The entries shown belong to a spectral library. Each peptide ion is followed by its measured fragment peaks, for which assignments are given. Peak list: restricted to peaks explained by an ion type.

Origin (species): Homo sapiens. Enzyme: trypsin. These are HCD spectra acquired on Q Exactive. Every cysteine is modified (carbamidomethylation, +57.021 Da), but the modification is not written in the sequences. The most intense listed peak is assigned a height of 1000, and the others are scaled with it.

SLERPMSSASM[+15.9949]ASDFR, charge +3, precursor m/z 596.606
102.055,"64" <immonium E>
120.081,"96" <immonium F>
173.128,"503" <a2>
175.119,"173" <y1>
201.123,"159" <b2>
235.074,"84" <SM[+15.9949] internal>
322.187,"1000" <y2>
437.214,"72" <y3>
486.268,"107" <b4>
514.744,"62" <b10-H2O++>
524.246,"292" <y4>
575.274,"80" <precursor-CH4SO+++>
678.319,"169" <y6-CH4SO>
714.359,"107" <b6>
742.317,"156" <y6>
762.346,"129" <y14-CH4SO++>
765.350,"234" <y7-CH4SO>
794.346,"109" <y14++>
801.390,"123" <b7>
829.350,"178" <y7>
860.427,"90" <a8>
870.412,"152" <b8-H2O>
888.423,"199" <b8>
931.465,"215" <a9>
959.460,"242" <b9>
1028.481,"158" <b10-H2O>
1046.492,"118" <b10>
Assignment confidence: 99%

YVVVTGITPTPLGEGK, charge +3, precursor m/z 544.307
102.055,"234" <immonium E>
129.102,"355" <y1-H2O>
136.075,"612" <immonium Y>
147.112,"110" <y1>
171.113,"262" <GI internal>
171.149,"150" <VV-CO internal>
173.128,"194" <VT-CO internal>
187.144,"112" <IT-CO internal>
199.108,"224" <TP internal>
199.144,"105" <VV internal>
201.123,"109" <VT internal>
204.134,"136" <y2>
215.139,"73" <IT internal>
235.144,"566" <a2>
263.139,"347" <b2>
272.160,"116" <TGI internal>
300.671,"150" <y6++>
362.206,"151" <b3>
373.207,"88" <TGIT internal>
390.198,"192" <y4>
397.208,"135" <TPTP internal>
399.721,"107" <y8++>
503.286,"96" <y5>
600.334,"1000" <y6>
619.345,"115" <b6>
701.383,"159" <y7>
780.421,"140" <y8-H2O>
798.433,"605" <y8>
899.483,"112" <y9>
Assignment confidence: 99%

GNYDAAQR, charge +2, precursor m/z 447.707
101.071,"42" <immonium Q>
136.075,"600" <immonium Y>
144.076,"34" <a2>
155.045,"207" <b2-NH3>
172.071,"319" <b2>
175.119,"252" <y1>
251.102,"48" <YD-CO internal>
279.097,"66" <YD internal>
286.151,"90" <y2-NH3>
303.177,"127" <y2>
318.108,"85" <b3-NH3>
357.188,"40" <y3-NH3>
374.214,"357" <y3>
428.225,"51" <y4-NH3>
433.134,"63" <b4-NH3>
445.251,"1000" <y4>
542.267,"54" <y5-H2O>
543.251,"39" <y5-NH3>
560.277,"799" <y5>
706.316,"38" <y6-NH3>
723.340,"539" <y6>
Assignment confidence: 99%

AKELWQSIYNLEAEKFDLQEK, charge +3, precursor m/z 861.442
120.081,"159" <immonium F>
129.102,"1000" <y1-H2O>
136.076,"205" <immonium Y>
147.113,"150" <y1>
159.091,"218" <immonium W>
200.139,"314" <b2>
258.145,"145" <y2-H2O>
276.155,"133" <y2>
278.113,"103" <YN internal>
311.171,"163" <b3-H2O>
315.145,"113" <WQ internal>
329.182,"288" <b3>
425.239,"348" <b4-NH3>
442.265,"156" <b4>
517.297,"233" <y4>
632.324,"148" <y5>
779.391,"268" <y6>
813.903,"137" <y13++>
907.487,"212" <y7>
913.961,"230" <y15++>
956.519,"108" <b8>
969.478,"191" <y16-NH3++>
977.991,"133" <y16++>
1036.528,"167" <y8>
1071.029,"236" <y17++>
1107.566,"341" <y9>
1127.580,"150" <y18++>
1236.608,"342" <y10>
1349.695,"125" <y11>
1463.736,"171" <y12>
1626.799,"196" <y13>
Assignment confidence: 99%